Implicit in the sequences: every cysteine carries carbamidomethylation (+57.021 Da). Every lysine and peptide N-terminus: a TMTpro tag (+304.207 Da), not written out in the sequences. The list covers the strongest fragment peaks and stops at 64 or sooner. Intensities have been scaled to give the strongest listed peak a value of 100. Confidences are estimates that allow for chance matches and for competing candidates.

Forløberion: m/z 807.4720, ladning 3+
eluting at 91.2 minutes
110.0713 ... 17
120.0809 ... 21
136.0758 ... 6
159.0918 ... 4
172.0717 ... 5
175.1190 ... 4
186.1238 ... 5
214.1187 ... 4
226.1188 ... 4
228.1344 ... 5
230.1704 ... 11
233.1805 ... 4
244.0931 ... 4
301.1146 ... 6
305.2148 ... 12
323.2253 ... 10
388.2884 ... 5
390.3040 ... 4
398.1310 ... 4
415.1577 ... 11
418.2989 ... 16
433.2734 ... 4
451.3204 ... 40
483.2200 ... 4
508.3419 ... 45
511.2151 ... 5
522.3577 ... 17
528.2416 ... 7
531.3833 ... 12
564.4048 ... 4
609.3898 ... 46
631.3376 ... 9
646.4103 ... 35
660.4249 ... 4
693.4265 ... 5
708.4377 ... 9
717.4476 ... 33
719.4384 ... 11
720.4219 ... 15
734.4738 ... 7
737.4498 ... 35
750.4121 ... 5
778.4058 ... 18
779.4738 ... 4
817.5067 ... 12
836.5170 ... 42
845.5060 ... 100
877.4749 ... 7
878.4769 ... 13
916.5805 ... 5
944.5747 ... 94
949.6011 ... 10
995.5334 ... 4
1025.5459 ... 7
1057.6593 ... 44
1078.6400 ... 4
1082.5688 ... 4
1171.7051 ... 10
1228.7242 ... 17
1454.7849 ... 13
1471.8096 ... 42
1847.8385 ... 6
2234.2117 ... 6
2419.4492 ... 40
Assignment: IIDAQVINGNEIVQTGK
Match confidence: 0.99
Elemental formula: C94[13C]14H184N24[15N]4O33
Mass error: +0.4 ppm
Bond coverage: 16 of 16
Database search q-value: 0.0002
Matched peaks: 451.3204 (y1), 508.3419 (y2), 609.3898 (y3), 737.4498 (y4), 836.5170 (y5), 949.6011 (y6), 1078.6400 (y7), 418.2989 (b1), 531.3833 (b2), 646.4103 (b3), 717.4476 (b4), 845.5060 (b5), 944.5747 (b6), 1057.6593 (b7), 1171.7051 (b8), 1228.7242 (b9), 1471.8096 (b11), 719.4384 (y4-H2O), 720.4219 (y4-NH3), 1454.7849 (b11-NH3), 390.3040 (a1), 817.5067 (a5), 916.5805 (a6), 172.0717 (internal NG), 228.1344 (internal QV), 244.0931 (internal NE), 301.1146 (internal GNE), 415.1577 (internal NGNE), 305.2148 (cleaved tag)

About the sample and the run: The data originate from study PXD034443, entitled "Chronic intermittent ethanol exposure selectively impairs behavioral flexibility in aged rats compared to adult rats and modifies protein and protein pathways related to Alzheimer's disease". Biological source: Rattus norvegicus. Sample details: material: hippocampus; time: young adult (8 weeks old at start); tmt mix: ethanol gavage and water gavage rats; fraction: 5. Peptides were produced with trypsin as the protease. Acquired on Q Exactive HF.